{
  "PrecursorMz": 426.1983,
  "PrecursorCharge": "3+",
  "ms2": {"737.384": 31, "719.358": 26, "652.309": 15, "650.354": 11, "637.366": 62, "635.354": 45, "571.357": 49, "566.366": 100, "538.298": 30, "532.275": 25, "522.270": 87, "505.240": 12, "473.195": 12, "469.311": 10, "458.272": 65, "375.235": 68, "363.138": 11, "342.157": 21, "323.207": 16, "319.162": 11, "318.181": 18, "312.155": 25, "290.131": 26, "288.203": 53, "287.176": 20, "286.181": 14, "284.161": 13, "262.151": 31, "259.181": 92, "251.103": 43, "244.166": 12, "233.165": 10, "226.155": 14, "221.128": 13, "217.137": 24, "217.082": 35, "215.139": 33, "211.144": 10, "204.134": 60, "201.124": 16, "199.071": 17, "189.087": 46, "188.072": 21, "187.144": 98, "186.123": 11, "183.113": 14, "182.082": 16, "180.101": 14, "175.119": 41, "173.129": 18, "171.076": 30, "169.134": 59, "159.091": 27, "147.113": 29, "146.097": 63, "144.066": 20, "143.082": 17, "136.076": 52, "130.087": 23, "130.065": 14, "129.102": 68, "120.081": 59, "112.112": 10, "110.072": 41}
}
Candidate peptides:
1. LMENHFWDGK 90%
Mods: none | Formula: C58H81N15O16S | Calculated mass: 1275.5706 Da | Precursor mass error: +1.9 ppm | Share of listed intensity explained: 18% | Cleavages seen: 5 of 9 | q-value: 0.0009 | Protein: Nucleotidyltransferase MB21D2 (Mb21d2, Q8C525) | Protein positions: 189-198 | Species: Mus musculus | Observed mass: 1275.573 Da | Peptide ends: one end was not made by the enzyme
Fragment ions:
mz,ion
110.072,immonium H
120.081,immonium F
129.102,y(1)-H2O
130.087,y(1)-NH3
147.113,y(1)
159.091,immonium W
186.123,y(2)-H2O
204.134,y(2)
217.137,a(2)
319.162,y(3)
505.240,y(4)
652.309,y(5)

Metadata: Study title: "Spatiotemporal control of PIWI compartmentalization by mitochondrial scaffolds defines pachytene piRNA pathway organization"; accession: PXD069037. Species sampled: Mus musculus. The peptides result from digestion with trypsin. Source instrument: Q Exactive. Peaks come from MaxQuant's processed lists, in which most multiply charged fragments are given as 1+.